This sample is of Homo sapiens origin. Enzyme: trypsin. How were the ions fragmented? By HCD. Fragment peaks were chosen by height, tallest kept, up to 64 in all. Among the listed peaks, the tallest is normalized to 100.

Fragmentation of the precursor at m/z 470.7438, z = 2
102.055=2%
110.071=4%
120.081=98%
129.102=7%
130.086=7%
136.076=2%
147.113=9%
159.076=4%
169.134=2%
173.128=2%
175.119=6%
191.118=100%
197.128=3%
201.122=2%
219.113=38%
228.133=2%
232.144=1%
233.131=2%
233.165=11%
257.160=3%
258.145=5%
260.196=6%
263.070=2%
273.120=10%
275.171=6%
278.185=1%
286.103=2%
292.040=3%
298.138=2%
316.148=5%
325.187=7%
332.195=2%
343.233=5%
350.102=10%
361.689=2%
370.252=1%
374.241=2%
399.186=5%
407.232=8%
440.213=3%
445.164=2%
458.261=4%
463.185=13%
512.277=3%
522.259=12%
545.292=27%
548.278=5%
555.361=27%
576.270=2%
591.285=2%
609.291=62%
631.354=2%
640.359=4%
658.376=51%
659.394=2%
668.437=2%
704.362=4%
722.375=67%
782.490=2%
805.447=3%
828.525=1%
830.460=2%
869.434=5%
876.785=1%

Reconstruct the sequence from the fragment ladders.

Given a precursor m/z of 470.7438 and a charge of 2+, the neutral mass equals 939.473 Da.

The y series is read from the C-terminus and starts from water plus a proton (19.018):
y1 147.113: +128.095 = K
y2 260.196: +113.083 = L/I
y3 407.232: +147.036 = M(+15.99)
y4 522.259: +115.027 = D
y5 609.291: +87.032 = S
y6 722.375: +113.084 = L/I
From the last y ion to the intact peptide (MH+): 218.11 = a mass that would fit A + F

b series, read from the N-terminus, beginning at a proton (1.007):
b2 219.113: +218.106 = a mass that would fit A + F
b3 332.195: +113.082 = L/I

The steps fix <gap 218.106>LSDM[Oxidation]LK, where a mass stands for residues that they leave open. Leu and Ile weigh the same, so both are written L.

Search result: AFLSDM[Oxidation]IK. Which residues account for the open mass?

AF weighs 218.106, for the gap of 218.106.
The peptide's calculated mass is 939.474 Da.

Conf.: very high
Interpreted peaks: 147.113 y1, 260.196 y2, 407.232 y3, 522.259 y4, 609.291 y5, 722.375 y6, 361.689 y6^2, 219.113 b2, 332.195 b3, 129.102 y1-H2O, 130.086 y1-NH3, 343.233 y3-CH4SO, 458.261 y4-CH4SO, 545.292 y5-CH4SO, 591.285 y5-H2O, 658.376 y6-CH4SO, 704.362 y6-H2O, 805.447 y7-CH4SO, 191.118 a2, 173.128 internal LS-CO, 201.122 internal LS, 263.070 internal DM[Oxidation], 298.138 internal LSD-H2O, 316.148 internal LSD, 350.102 internal SDM[Oxidation], 463.185 internal LSDM[Oxidation], 120.081 immonium F